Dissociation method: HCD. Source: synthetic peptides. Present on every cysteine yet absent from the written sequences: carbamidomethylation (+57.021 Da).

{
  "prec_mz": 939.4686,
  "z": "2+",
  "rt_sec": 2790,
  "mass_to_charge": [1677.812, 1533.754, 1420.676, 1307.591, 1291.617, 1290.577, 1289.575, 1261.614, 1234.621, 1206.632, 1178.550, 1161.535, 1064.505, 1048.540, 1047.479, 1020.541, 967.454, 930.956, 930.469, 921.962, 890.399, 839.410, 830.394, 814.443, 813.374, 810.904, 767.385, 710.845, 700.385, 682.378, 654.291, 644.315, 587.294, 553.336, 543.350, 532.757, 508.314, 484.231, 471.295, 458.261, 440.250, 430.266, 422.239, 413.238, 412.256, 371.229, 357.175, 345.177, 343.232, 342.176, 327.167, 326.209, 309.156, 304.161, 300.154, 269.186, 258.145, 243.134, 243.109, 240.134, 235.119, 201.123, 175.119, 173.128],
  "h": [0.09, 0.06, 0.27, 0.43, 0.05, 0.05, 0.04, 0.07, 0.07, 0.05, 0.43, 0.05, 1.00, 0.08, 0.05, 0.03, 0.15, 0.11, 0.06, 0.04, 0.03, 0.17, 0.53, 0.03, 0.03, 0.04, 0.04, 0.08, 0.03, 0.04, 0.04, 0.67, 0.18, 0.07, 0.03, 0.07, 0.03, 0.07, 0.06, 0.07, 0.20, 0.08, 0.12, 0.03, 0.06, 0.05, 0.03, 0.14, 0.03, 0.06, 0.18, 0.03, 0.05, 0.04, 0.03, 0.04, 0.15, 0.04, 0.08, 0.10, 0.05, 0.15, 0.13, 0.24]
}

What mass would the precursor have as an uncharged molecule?
Multiplying (m/z − 1.00728) by 2 gives a neutral mass of 1876.923 Da.

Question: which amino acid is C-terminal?
Arginine [R].

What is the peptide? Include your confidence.
SIGSLLENPHWGPWER
Match confidence: 0.99

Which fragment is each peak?
173.128 -> a2+ | 175.119 -> y1+ | 201.123 -> b2+ | 235.119 -> int. PH | 240.134 -> b3-H2O+ | 243.134 -> int. LE | 258.145 -> b3+ | 304.161 -> y2+ | 327.167 -> b4-H2O+ | 345.177 -> b4+ | 357.175 -> int. LEN | 371.229 -> int. IGSL | 430.266 -> a5+ | 440.250 -> b5-H2O+ | 458.261 -> b5+ | 532.757 -> y8++ | 553.336 -> b6-H2O+ | 587.294 -> y4+ | 644.315 -> y5+ | 682.378 -> b7-H2O+ | 700.385 -> b7+ | 710.845 -> y11++ | 767.385 -> y12++ | 810.904 -> y13++ | 813.374 -> y6-NH3+ | 830.394 -> y6+ | 839.410 -> y14++ | 930.469 -> precursor-H2O++ | 930.956 -> precursor-NH3++ | 967.454 -> y7+ | 1020.541 -> a10+ | 1047.479 -> y8-NH3+ | 1048.540 -> b10+ | 1064.505 -> y8+ | 1178.550 -> y9+ | 1206.632 -> a11+ | 1234.621 -> b11+ | 1289.575 -> y10-H2O+ | 1290.577 -> y10-H2O+ M+1 | 1307.591 -> y10+ | 1420.676 -> y11+ | 1533.754 -> y12+ | 1677.812 -> y14+

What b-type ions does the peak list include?
b2, b3, b4, b5, b7, b10 and b11.

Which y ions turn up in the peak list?
y1, y2, y4, y5, y6, y7, y8, y9, y10, y11, y12, y13 and y14.

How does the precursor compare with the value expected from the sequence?
The error is +0.3 ppm, given a calculated m/z of 939.4683.

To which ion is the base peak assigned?
m/z 1064.505: y8+, the last 8 residues (PHWGPWER), charge 1+.